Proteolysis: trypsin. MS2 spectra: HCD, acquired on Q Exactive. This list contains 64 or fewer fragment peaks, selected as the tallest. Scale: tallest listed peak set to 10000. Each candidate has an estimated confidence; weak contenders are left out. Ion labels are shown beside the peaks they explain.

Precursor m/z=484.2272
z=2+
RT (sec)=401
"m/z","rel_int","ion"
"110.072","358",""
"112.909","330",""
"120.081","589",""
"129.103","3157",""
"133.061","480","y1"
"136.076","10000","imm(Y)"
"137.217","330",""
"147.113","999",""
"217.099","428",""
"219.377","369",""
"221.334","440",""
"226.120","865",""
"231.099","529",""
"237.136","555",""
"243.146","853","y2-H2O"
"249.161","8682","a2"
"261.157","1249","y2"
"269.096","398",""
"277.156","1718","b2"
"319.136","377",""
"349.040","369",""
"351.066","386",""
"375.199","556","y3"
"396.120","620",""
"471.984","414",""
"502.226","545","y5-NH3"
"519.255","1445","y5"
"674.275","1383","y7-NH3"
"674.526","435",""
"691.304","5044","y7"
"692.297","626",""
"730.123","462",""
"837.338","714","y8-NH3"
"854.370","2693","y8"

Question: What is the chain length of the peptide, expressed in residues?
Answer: It contains 9 residues.

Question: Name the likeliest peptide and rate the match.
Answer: IYGDGSNKN
Match probability: 0.99

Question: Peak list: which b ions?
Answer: b2.

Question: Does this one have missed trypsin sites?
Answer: Yes, 1: after K8.

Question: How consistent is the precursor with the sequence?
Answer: m/z (calc) = 484.2276; error = -0.9 ppm.

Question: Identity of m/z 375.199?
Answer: At m/z 375.199: y3, corresponding to the last 3 residues (NKN), charge 1+.